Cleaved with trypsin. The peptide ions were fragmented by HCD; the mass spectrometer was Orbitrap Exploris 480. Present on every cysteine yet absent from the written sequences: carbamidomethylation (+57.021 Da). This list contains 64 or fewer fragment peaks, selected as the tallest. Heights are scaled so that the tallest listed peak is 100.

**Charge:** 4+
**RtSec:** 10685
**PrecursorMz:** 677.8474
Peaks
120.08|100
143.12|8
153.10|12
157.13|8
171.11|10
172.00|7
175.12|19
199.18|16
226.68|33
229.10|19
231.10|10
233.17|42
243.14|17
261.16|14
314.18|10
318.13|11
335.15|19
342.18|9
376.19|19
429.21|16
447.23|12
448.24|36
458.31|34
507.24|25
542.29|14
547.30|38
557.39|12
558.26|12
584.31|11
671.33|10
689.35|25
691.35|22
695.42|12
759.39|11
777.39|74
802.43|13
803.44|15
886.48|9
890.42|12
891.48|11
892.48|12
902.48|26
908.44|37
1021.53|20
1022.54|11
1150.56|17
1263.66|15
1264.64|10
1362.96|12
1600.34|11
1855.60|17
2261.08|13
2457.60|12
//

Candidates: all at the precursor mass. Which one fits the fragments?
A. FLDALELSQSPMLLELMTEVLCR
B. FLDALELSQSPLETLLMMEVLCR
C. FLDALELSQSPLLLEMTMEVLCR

The peptide is FLDALELSQSPMLLELMTEVLCR (A). Count the b and y ions that match: 14 for A, 9 for B and 10 for C.

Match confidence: 99%
Fragment ions: 120.08 immonium F | 175.12 y1 | 229.10 int. PM | 231.10 int. TE | 233.17 a2 | 243.14 int. LE | 261.16 b2 | 318.13 y2-NH3 | 335.15 y2 | 342.18 int. PML | 376.19 b3 | 429.21 b4-H2O | 447.23 b4 | 448.24 y3 | 542.29 b5-H2O | 547.30 y4 | 584.31 int. PMLLE | 671.33 b6-H2O | 689.35 b6 | 759.39 y6-H2O | 777.39 y6 | 802.43 b7 | 890.42 y7-H2O | 908.44 y7 | 1021.53 y8 | 1150.56 y9 | 1263.66 y10